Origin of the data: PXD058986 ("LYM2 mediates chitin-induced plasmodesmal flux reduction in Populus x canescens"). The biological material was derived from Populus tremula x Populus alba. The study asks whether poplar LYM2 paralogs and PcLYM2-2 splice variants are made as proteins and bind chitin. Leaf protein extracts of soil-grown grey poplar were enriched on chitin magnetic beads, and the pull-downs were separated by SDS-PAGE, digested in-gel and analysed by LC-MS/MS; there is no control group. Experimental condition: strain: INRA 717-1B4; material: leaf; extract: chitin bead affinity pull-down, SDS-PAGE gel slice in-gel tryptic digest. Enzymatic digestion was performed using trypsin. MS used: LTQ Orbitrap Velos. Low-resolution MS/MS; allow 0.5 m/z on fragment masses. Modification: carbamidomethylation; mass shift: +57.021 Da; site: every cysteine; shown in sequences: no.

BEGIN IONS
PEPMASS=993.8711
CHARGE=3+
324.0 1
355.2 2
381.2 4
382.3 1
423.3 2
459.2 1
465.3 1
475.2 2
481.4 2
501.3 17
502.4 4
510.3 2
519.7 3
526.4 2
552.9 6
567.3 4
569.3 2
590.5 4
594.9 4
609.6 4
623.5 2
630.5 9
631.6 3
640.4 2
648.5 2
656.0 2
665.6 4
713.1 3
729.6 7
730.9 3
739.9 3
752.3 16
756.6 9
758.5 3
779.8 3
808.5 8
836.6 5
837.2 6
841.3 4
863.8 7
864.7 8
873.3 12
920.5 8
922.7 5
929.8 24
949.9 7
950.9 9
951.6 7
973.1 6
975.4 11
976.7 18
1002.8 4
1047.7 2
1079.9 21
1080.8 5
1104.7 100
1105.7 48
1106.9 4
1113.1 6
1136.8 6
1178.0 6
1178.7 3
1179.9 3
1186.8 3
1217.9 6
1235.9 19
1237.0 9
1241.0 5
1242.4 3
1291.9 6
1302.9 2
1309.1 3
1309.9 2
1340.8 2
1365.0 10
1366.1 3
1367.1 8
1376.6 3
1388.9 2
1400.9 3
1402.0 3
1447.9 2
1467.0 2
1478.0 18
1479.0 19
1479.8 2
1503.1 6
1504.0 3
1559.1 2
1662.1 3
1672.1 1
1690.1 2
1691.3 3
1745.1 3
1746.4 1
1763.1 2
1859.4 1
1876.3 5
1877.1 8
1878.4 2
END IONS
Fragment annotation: 501.3 y5, 630.5 y6 +E, 729.6 y7 +V, 1104.7 y10 +PDY, 552.9 y10++, 1503.1 y14, 752.3 y14++, 808.5 y15++ +L, 922.7 y17++ +VE, 950.9 y18++ +G, 381.2 b4, 756.6 b7 +LDF, 1079.9 b10 +PLL, 1136.8 b11 +G, 1235.9 b12 +V, 1365.0 b13 +E, 1478.0 b14 +L, 1662.1 b16 +PS, 1763.1 b17 +T, 1876.3 b18 +L, 1367.1 b26++, 929.8 b18-H2O++, 873.3 y16++ or b17-H2O++, 382.3 b4 13C, 502.4 y5 13C, 631.6 y6 13C, 1080.8 b10 13C, 1105.7 y10 13C, 1237.0 b12 13C, 1366.1 b13 13C, 1479.0 b14 13C, 1504.0 y14 13C
Peptide: SVPPLDFPLLGVELPSTLPDYVEPGVTK (99%)
Modified residues: none | Elemental formula: C140H219N29O42 | Theoretical neutral mass: 2978.5892 Da | Mass error: +0.7 ppm | Intensity explained: 63% | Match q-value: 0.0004